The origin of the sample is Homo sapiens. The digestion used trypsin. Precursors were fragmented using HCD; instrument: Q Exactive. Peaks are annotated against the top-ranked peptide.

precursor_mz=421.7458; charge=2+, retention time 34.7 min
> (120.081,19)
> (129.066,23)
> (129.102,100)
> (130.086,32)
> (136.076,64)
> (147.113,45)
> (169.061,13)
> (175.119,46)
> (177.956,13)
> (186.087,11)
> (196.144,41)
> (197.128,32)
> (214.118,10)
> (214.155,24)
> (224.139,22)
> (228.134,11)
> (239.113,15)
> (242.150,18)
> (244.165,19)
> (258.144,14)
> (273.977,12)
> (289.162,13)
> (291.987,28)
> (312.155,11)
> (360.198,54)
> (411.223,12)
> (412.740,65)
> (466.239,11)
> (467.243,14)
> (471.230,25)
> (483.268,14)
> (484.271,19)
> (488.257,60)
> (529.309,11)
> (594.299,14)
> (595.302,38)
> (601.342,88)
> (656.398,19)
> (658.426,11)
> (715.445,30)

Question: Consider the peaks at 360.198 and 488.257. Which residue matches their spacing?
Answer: gap=128.059; residue=glutamine (Q); residue mass=128.059

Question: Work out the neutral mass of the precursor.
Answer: It comes to 841.477 Da, via (m/z − 1.00728) × 2.

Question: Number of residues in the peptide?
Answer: A total of 7 residues.

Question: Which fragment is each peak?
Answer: 601.342 = y5; 412.740 = precursor-H2O^2; 488.257 = y4; 360.198 = y3; 175.119 = y1; 471.230 = y4-NH3; 214.155 = a2; 224.139 = b2-H2O; 242.150 = b2; 289.162 = y2

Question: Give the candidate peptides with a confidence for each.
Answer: QLLQANR
Chance of being right: 0.99

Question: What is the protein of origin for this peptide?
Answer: Synaptic vesicle membrane protein VAT-1 homolog (VAT1, Q99536), residues 315 to 321.

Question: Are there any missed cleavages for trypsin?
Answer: Count: 0.

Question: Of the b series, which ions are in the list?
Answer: b2.